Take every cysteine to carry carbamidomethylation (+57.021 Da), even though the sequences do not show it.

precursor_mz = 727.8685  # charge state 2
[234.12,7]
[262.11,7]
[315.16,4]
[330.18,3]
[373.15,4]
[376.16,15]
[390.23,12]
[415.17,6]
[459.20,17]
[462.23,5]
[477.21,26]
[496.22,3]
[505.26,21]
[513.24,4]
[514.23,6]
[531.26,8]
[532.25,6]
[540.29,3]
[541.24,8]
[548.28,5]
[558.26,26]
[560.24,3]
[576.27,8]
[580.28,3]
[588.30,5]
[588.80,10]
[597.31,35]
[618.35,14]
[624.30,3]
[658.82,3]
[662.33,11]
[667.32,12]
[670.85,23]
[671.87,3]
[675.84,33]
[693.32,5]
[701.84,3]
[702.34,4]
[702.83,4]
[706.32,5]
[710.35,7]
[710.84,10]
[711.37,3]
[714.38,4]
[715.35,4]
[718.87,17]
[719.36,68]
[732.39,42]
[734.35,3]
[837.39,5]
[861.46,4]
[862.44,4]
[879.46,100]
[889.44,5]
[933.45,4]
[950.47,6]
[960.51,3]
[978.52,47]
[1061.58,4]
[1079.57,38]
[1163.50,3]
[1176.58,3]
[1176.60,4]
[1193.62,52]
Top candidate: NFNTVFNIDDKK
Confidence: 99%
Modified residues: none
Molecular formula: C65H99N17O21
Calculated mass: 1453.7201 Da
Error: +1.6 ppm
Matched intensity: 79%
Bonds covered: 9 of 11
Source protein: Peptidase A1 domain-containing protein (DAPK24_035400, A0AAV5R6P0)
Protein positions: 383-394
Organism: Pichia kluyveri
What each peak is:
m/z 234.12: a2
m/z 262.11: b2
m/z 315.16: internal NTV
m/z 376.16: b3
m/z 390.23: y3
m/z 459.20: b4-H2O
m/z 462.23: internal FNTV
m/z 477.21: b4
m/z 505.26: y4
m/z 540.29: y9^2
m/z 548.28: a5
m/z 558.26: b5-H2O
m/z 576.27: b5
m/z 588.30: y10-H2O^2
m/z 588.80: y10-NH3^2
m/z 597.31: y10^2
m/z 618.35: y5
m/z 662.33: y11-NH3^2
m/z 670.85: y11^2
m/z 706.32: b6-NH3
m/z 714.38: y6-H2O
m/z 718.87: parent-H2O^2
m/z 719.36: parent-NH3^2
m/z 732.39: y6
m/z 837.39: b7
m/z 862.44: y7-NH3
m/z 879.46: y7
m/z 933.45: b8-NH3
m/z 950.47: b8
m/z 960.51: y8-H2O
m/z 978.52: y8
m/z 1079.57: y9
m/z 1163.50: b10-NH3
m/z 1176.60: y10-NH3
m/z 1193.62: y10

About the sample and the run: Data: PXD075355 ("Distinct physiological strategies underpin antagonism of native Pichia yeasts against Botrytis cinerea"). Species in the dataset: Pichia kudriavzevii and Pichia kluyveri. The study examines the physiological strategies by which native Pichia yeasts antagonise the grey mould fungus Botrytis cinerea. Proteomes of Pichia kluyveri and Pichia kudriavzevii grown in mono-culture were profiled by label-free proteomics; only one run per species is deposited here. The sample: material: cells from culture; treatment: mono-culture. Cleaved with trypsin. Analysis was carried out on timsTOF Pro.